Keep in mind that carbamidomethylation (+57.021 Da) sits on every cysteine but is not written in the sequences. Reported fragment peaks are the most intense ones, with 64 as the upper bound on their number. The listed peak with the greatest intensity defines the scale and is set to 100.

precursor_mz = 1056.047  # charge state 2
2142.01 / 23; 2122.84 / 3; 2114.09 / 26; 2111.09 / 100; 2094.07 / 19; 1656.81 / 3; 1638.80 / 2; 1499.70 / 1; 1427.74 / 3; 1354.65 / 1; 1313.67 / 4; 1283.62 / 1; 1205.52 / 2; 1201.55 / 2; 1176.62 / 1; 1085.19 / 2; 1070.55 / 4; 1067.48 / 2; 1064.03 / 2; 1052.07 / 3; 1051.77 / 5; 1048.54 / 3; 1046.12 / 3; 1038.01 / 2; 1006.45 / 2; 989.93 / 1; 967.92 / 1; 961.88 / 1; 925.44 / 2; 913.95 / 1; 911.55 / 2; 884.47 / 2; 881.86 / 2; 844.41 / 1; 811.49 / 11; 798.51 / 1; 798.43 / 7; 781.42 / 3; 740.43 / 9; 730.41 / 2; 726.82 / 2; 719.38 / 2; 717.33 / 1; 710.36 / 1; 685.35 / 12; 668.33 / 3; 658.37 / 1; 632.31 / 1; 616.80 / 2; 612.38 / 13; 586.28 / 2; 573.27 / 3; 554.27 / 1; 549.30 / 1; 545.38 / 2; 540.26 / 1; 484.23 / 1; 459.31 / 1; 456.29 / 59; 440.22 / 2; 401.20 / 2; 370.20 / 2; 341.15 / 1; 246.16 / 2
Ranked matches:
- AEVSANIIDQCVAQGVPLAR (highly likely)
Chemical formula: C89H151N27O30S | Explained intensity: 60% | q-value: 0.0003 | Observed mass: 2110.079 Da | Order not fixed by the main ion series: A1-I7, D9-C11, G15-V16, P17-R20
Assigned peaks: y(4) (456.29); y(6) (612.38); y(7) (740.43); y(8) (811.49); y(12) (1313.67); b(7) (685.35); b(8) (798.43); b(11) (1201.55); b(14) (1499.70); b(5)-H2O (440.22); b(7)-NH3 (668.33); b(8)-NH3 (781.42); b(13)-NH3 (1354.65); b(16)-NH3 (1638.80); precursor (2111.09)

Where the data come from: Sample from Flavobacterium johnsoniae. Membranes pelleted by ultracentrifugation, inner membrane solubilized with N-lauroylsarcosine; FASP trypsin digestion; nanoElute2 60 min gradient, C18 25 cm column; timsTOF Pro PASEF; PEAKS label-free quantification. Peptides were produced with trypsin as the protease. The experiment used timsTOF Pro as its mass spectrometer.